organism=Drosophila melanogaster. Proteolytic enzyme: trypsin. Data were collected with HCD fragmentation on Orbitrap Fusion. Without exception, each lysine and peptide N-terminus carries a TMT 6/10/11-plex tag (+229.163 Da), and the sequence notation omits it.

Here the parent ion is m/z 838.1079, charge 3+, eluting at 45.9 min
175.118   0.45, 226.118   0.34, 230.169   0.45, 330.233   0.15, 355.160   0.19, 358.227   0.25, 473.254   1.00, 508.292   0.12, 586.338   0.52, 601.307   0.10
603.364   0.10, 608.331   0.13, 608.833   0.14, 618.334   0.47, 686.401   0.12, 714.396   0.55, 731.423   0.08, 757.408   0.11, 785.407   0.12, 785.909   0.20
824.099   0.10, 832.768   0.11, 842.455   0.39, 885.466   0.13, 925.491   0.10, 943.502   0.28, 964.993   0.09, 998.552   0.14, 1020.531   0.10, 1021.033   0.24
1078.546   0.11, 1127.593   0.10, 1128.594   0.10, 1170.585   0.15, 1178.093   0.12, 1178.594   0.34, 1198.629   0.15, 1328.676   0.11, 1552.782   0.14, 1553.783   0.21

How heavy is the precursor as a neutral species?
From (m/z − 1.00728) × 3 we get 2511.302 Da.

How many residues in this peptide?
Residues: 19.

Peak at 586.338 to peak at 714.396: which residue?
Taking the difference yields 128.058, in agreement with glutamine (Q), residue mass 128.059.

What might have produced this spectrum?
QDLQQTPQEAELQRPQFAR 99%

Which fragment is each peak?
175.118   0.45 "y1", 226.118   0.34 "internal-PQ", 230.169   0.45 "tag ion", 330.233   0.15 "a1", 355.160   0.19 "internal-PQE", 358.227   0.25 "b1", 473.254   1.00 "b2", 508.292   0.12 "y8 2+", 586.338   0.52 "b3", 601.307   0.10 "y5-NH3"
603.364   0.10 "unassigned", 608.331   0.13 "y10 2+", 608.833   0.14 "y10 2+ 13C", 618.334   0.47 "y5", 686.401   0.12 "a4", 714.396   0.55 "b4", 731.423   0.08 "unassigned", 757.408   0.11 "y6-NH3", 785.407   0.12 "y13 2+", 785.909   0.20 "y13 2+ 13C"
824.099   0.10 "unassigned", 832.768   0.11 "unassigned", 842.455   0.39 "b5", 885.466   0.13 "y7-NH3", 925.491   0.10 "b6-H2O", 943.502   0.28 "b6", 964.993   0.09 "unassigned", 998.552   0.14 "y8-NH3", 1020.531   0.10 "y17 2+", 1021.033   0.24 "y17 2+ 13C"
1078.546   0.11 "unassigned", 1127.593   0.10 "y9-NH3", 1128.594   0.10 "y9-NH3 13C", 1170.585   0.15 "unassigned", 1178.093   0.12 "unassigned", 1178.594   0.34 "unassigned", 1198.629   0.15 "y10-NH3", 1328.676   0.11 "unassigned", 1552.782   0.14 "y13-NH3", 1553.783   0.21 "y13-NH3 13C"

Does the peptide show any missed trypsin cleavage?
No missed cleavages.

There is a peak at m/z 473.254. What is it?
Ion: b2. m/z: 473.254. Corresponds to the first 2 residues (QD), charge 1+.

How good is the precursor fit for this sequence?
Theoretical m/z = 838.1084, thus error = -0.6 ppm.